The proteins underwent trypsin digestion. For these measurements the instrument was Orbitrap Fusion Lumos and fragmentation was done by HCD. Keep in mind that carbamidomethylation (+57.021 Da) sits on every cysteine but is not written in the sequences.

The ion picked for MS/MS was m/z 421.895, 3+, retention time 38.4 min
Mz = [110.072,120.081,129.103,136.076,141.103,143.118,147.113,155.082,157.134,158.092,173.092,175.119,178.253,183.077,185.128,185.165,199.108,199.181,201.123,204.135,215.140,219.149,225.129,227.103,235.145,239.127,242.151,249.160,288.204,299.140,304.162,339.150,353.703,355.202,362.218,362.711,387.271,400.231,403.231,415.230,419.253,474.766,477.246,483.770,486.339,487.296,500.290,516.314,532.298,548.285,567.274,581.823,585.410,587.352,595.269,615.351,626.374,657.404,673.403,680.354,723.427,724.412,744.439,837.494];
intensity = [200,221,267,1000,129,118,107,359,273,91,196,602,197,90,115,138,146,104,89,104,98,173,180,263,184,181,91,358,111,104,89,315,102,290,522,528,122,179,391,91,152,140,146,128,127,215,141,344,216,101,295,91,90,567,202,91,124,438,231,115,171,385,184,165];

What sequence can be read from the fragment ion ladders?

With a charge of 3+, the precursor at m/z 421.895 amounts to 1262.663 Da as a neutral molecule.

The y ions, taken from the C-terminus, build up from water plus a proton (19.018):
y1 175.119: +156.101 = R
y2 304.162: +129.043 = E
y3 403.231: +99.069 = V
y4 516.314: +113.083 = L/I
y5 587.352: +71.038 = A
y6 724.412: +137.060 = H
y7 837.494: +113.082 = L/I
Final y -> MH+: 426.18 = a gap of unknown composition

Putting the steps together: {426.18}LHALVER. This is not a full sequence. Read L as L or I.

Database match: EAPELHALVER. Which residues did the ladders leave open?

EAPE accounts for the 426.18 gap (calc. 426.175).
Total: 1262.662 Da calculated, 1262.663 Da from the precursor.

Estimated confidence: secure
Peak annotations:
* 110.072 = Imm-H
* 158.092 = y1-NH3
* 173.092 = a2
* 175.119 = y1
* 183.077 = b2-H2O
* 304.162 = y2
* 353.703 = y6-H2O^2
* 355.202 = y9^3
* 362.711 = y6^2
* 403.231 = y3
* 419.253 = y7^2
* 474.766 = y8-H2O^2
* 477.246 = internal-PELH
* 483.770 = y8^2
* 516.314 = y4
* 532.298 = y9^2
* 548.285 = internal-PELHA
* 587.352 = y5
* 724.412 = y6
* 837.494 = y7